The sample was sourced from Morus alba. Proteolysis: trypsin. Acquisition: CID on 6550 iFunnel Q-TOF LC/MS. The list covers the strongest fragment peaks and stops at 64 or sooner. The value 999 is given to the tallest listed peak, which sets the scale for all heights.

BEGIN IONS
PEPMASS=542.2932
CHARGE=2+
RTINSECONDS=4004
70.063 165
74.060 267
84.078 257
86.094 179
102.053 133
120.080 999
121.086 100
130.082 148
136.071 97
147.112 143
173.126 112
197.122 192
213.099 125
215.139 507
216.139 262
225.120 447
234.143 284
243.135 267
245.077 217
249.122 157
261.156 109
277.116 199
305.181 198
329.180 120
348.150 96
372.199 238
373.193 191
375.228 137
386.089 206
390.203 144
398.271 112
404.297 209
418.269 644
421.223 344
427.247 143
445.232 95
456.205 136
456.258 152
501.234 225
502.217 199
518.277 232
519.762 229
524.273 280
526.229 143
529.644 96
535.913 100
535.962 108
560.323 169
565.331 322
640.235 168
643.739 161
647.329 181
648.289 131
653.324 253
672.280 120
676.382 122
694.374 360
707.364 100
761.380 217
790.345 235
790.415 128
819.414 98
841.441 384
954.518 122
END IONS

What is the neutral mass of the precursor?
M = (m/z − 1.00728) × 2 = 1082.572 Da.

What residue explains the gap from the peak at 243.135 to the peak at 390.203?
Between the peaks lies a gap of 147.068, matching phenylalanine (F), for which the residue mass is 147.068.

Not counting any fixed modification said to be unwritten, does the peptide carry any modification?
No modification to report.

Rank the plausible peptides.
ELFEFIASK
Conf.: almost certain

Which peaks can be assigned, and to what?
86.09 (imm(L/I)); 102.05 (a1); 120.08 (imm(F)); 147.11 (y1); 215.14 (a2); 225.12 (b2-H2O); 234.14 (y2); 243.14 (b2); 249.12 (internal FE-CO); 277.12 (internal FE); 305.18 (y3); 390.20 (b3); 418.27 (y4); 421.22 (y7 2+); 501.23 (b4-H2O); 565.33 (y5); 694.37 (y6); 761.38 (b6-H2O); 841.44 (y7); 954.52 (y8)

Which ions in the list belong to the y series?
y1, y2, y3, y4, y5, y6, y7 and y8.

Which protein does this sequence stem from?
Putative methyltransferase (L484_005230, W9R8K0, Morus notabilis), residues 22 to 30; it is shared, with other genes numbering 1.